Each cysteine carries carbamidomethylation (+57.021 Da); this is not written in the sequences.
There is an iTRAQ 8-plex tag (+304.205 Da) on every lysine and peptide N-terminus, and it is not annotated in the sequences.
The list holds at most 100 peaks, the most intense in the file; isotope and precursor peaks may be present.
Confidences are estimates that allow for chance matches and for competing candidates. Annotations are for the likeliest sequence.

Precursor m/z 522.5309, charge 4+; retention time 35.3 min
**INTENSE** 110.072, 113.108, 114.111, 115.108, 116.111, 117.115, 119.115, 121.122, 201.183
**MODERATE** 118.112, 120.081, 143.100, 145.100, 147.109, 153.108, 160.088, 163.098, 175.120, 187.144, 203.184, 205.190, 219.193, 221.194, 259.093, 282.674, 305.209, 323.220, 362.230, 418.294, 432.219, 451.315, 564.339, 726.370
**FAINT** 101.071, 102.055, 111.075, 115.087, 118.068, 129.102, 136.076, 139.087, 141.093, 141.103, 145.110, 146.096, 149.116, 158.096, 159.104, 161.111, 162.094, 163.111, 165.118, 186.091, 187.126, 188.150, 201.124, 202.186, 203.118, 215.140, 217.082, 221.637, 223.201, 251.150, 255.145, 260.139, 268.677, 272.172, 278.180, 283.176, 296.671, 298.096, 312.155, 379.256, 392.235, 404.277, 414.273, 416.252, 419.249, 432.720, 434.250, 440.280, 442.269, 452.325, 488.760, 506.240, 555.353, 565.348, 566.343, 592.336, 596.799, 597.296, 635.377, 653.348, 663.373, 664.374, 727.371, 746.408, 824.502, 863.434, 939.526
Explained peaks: 451.315 (y1 +K), 566.343 (y2 +D), 726.370 (y3 +C), 863.434 (y4 +H), 432.219 (y4^2+), 488.760 (y5^2+ +L), 596.799 (y7^2+ +SE), 653.348 (y8^2+ +L), 362.230 (b1 +G), 592.336 (b3-H2O), 663.373 (b4-H2O), 102.055 (E immonium), 110.072 (H immonium), 305.209 (intact tag), 113.108 (tag reporter), 114.111 (tag reporter), 115.108 (tag reporter), 116.111 (tag reporter), 117.115 (tag reporter), 118.112 (tag reporter), 119.115 (tag reporter), 121.122 (tag reporter), 111.075 (H immonium M+1), 432.720 (y4^2+ M+1), 597.296 (y7^2+ M+1), 664.374 (b4-H2O M+1), 727.371 (y3 M+1)
Top candidate: GTFATLSELHCDK, secure, 99%
Monoisotopic mass: 2086.0978 Da
Error: -1.6 ppm
Intensity explained: 49%
Bond coverage: 8 of 12
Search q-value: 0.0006
Protein: Hemoglobin subunit beta (HBB, P68871)
Location: 84-96
Protein's organism: Homo sapiens
Measured neutral mass: 2086.094 Da

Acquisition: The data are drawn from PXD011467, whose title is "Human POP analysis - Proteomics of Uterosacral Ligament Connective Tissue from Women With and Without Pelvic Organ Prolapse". Biological source: Homo sapiens. Experimental condition: material: uterosacral ligament connective tissue. Enzyme used for proteolysis: trypsin. Mass spectrometer used: Q Exactive.